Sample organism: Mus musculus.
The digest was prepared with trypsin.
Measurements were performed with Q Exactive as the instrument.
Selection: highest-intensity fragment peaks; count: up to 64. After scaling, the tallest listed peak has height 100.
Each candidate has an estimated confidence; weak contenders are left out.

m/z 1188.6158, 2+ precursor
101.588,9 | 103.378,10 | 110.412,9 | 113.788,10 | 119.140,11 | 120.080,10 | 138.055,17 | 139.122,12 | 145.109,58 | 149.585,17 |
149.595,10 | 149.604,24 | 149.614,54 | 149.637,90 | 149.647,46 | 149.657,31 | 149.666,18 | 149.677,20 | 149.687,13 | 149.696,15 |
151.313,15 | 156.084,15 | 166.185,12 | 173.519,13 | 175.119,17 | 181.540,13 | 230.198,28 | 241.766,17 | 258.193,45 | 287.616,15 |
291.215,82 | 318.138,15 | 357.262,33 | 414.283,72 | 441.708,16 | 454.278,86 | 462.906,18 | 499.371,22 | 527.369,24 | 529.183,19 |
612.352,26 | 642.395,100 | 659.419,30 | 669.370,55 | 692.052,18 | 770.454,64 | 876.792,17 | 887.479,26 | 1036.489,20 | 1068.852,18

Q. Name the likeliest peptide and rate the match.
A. (itraq4)-IVGLDQVTGMTETAFGSAYK(itraq4)
Reliability: 99%

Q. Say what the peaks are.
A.
- imm F, 120.08
- whole tag, 145.11
- a1, 230.20
- b1, 258.19
- y1, 291.22
- b2, 357.26
- b3, 414.28
- y2, 454.28
- a4, 499.37
- b4, 527.37
- y4, 612.35
- b5, 642.40
- y5, 669.37
- b6, 770.45
- y7, 887.48